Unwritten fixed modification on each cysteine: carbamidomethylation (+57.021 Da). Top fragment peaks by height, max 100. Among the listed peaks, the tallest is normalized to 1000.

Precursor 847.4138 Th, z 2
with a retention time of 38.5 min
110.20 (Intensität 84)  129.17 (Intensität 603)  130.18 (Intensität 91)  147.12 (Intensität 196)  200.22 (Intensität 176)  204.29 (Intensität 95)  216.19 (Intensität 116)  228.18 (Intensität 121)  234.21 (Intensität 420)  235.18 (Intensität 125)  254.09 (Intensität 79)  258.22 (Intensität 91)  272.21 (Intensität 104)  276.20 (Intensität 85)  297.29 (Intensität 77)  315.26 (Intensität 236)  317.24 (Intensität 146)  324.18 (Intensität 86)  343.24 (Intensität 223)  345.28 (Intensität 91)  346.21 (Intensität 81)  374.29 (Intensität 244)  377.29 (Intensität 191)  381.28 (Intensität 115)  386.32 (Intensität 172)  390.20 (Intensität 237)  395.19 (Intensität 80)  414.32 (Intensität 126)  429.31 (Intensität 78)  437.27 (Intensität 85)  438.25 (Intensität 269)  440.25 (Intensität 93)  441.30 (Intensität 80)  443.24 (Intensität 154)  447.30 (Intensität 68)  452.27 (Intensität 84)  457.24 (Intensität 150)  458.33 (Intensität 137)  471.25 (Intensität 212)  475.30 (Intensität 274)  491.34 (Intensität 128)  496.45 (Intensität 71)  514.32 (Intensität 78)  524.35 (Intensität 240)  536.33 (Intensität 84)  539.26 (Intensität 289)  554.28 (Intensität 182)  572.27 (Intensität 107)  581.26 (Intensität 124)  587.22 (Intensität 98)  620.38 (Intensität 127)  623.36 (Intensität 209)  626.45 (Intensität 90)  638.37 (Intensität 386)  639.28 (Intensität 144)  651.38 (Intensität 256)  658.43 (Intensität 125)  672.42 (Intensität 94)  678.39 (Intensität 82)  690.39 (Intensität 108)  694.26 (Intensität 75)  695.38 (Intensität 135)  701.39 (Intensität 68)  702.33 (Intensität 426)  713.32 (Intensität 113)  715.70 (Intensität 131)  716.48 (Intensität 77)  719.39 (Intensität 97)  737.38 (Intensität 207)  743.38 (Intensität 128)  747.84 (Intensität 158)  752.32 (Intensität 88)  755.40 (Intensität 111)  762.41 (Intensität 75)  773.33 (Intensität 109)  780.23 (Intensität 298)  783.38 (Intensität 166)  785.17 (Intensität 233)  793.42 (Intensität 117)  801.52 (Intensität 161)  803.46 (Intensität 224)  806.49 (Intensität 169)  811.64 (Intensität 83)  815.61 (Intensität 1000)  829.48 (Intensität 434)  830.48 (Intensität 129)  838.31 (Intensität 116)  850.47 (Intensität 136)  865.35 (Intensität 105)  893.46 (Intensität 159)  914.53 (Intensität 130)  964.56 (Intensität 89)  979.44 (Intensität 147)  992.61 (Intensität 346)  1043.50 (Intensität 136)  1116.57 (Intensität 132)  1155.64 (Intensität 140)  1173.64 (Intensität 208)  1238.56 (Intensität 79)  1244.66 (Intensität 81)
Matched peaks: {"147.12": "y1", "234.21": "y2", "381.28": "y3", "438.25": "y4", "539.26": "y5", "702.33": "y6", "801.52": "y7", "914.53": "y8", "1043.50": "y9", "690.39": "y13^2", "747.84": "y14^2", "200.22": "b2", "315.26": "b3", "386.32": "b4", "457.24": "b5", "514.32": "b6", "651.38": "b7", "893.46": "b9", "447.30": "b9^2", "992.61": "b10", "1155.64": "b11", "129.17": "y1-H2O", "216.19": "y2-H2O", "783.38": "y7-H2O", "297.29": "b3-H2O", "440.25": "b5-NH3", "496.45": "b6-H2O", "762.41": "b8-H2O", "1238.56": "b12-H2O", "429.31": "a5", "623.36": "a7", "110.20": "imm. H"}
Top candidate: AKDAAGHELVYTGM(+15.99)SK (99%)
Modifications: oxidation on M14; Molecular formula: C72H116N20O25S; Neutral mass: 1692.813 Da; Order not fixed by the main ion series: A1-K2

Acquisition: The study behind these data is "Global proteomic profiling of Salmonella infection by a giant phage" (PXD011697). Experimental condition: organism: Salmonella enterica serovar Typhimurium; material: cells; medium: M9CA medium with glucose. Proteins were subjected to digestion with trypsin. Mass spectrometer: Orbitrap Fusion Lumos. Fragment tolerance: 0.5 m/z.